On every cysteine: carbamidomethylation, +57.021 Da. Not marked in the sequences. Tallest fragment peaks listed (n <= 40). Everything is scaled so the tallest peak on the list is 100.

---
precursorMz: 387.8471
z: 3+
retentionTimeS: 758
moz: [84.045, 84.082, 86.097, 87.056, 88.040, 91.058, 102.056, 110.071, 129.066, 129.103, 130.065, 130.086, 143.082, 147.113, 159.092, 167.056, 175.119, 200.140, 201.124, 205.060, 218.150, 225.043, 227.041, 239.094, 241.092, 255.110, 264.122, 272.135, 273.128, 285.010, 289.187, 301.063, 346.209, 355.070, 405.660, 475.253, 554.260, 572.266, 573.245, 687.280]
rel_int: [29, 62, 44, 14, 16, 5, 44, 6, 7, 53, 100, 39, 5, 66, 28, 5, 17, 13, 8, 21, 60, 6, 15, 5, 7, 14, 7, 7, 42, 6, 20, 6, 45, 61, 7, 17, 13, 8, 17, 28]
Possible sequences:
  DRDWNEGAAK | almost certain, 99%
Mods: none | Chemical formula: C48H72N16O18 | Precursor mass error: -1.4 ppm | Intensity explained: 60% | Bonds covered: 7 of 9 | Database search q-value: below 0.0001 | Protein match: Thioredoxin domain (Pden_2371, A1B4L7) | Location: 264-273 | Order taken from the database: D1-R2, D3-W4
Peak assignments: 84.05: imm(E-H2O), 84.08: imm(K-NH3), 87.06: imm(N), 88.04: a1, 102.06: imm(E), 129.10: y1-H2O, 130.09: y1-NH3, 147.11: y1, 159.09: imm(W), 200.14: y2-H2O, 201.12: y2-NH3, 218.15: y2, 255.11: b2-NH3, 272.14: b2, 289.19: y3, 346.21: y4, 475.25: y5, 572.27: y6-NH3, 573.25: b4, 687.28: b5

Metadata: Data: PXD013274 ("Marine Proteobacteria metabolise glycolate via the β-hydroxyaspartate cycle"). The sample comes from Paracoccus denitrificans PD1222. Conditions of this sample: strain: PD1222; material: cells; time: mid-exponential phase; extract: SDS lysate, tryptic peptides (SP3). Digest: trypsin. Acquisition instrument: Q Exactive.